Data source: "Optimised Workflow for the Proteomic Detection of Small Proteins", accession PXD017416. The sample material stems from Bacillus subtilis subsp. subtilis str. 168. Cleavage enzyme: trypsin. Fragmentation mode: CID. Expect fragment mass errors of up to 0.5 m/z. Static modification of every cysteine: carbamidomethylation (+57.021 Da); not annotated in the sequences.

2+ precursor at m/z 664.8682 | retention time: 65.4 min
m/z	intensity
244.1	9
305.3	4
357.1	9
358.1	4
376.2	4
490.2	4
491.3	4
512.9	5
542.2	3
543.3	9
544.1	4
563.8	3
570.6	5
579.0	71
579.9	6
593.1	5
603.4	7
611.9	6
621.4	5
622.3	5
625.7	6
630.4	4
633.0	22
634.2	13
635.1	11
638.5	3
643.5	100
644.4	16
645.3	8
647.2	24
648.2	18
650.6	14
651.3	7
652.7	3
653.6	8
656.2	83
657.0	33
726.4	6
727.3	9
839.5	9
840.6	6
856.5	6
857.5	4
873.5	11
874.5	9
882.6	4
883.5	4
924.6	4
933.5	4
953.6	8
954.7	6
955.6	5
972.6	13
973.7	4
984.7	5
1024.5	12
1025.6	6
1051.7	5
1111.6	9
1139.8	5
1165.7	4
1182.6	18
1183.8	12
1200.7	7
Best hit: [Carbamyl]-EALVNRLNASAK - good
Modifications: carbamylation on the N-terminus | Formula: C55H97N19O19 | Matched intensity: 44% | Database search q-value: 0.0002 | Protein: Adenine deaminase (adeC, P39761) | Organism: Bacillus subtilis | Measured neutral mass: 1327.722 Da | Residues whose order the peaks leave open: N5-R6
Assigned peaks: b2 244.1; y3 305.3; b3 357.1; y4 376.2; y5 490.2; a5 542.2; y10^2 543.3; y11^2 579.0; y6 603.4; parent-H2O^2 656.2; b6 726.4; b7 839.5; b7 isotope 840.6; y8-NH3 856.5; y8 873.5; b8 953.6; y9 972.6; y9 isotope 973.7; b9 1024.5; b9 isotope 1025.6; b10 1111.6; b11-NH3 1165.7; b11 1182.6; b11 isotope 1183.8